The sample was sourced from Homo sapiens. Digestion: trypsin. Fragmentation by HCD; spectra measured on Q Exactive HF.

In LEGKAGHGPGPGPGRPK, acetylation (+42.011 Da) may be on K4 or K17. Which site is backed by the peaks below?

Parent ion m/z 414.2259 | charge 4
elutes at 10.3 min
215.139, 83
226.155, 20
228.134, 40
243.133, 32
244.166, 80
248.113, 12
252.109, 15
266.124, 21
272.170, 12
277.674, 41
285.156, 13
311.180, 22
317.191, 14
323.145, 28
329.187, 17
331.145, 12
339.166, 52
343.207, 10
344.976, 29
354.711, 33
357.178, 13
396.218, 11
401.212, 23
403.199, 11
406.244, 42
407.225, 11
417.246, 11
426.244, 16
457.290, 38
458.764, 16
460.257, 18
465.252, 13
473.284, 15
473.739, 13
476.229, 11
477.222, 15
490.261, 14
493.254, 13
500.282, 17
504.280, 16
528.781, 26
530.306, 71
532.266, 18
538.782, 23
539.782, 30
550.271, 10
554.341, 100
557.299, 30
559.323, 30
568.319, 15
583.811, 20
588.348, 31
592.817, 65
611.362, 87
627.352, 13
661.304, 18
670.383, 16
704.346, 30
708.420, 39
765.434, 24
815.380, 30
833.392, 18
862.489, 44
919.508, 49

The modified site is K4, giving LEGK(ac)AGHGPGPGPGRPK. Placement on K4 fits y2 at 244.166, y5 at 554.341 and y6 at 611.362; placement on K17 does not.

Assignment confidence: 0.98
Matched peaks: 215.139 a2; 226.155 y2-H2O; 228.134 internal GK(ac); 243.133 b2; 244.166 y2; 252.109 internal GHG; 266.124 internal AGH; 277.674 y5 2+; 311.180 internal PGR; 323.145 internal AGHG; 339.166 internal EGK(ac)-H2O; 354.711 y7 2+; 357.178 internal EGK(ac); 457.290 y4; 460.257 y10 2+; 473.739 b10 2+; 554.341 y5; 557.299 y12 2+; 592.817 y13 2+; 611.362 y6; 708.420 y7; 765.434 y8; 862.489 y9; 919.508 y10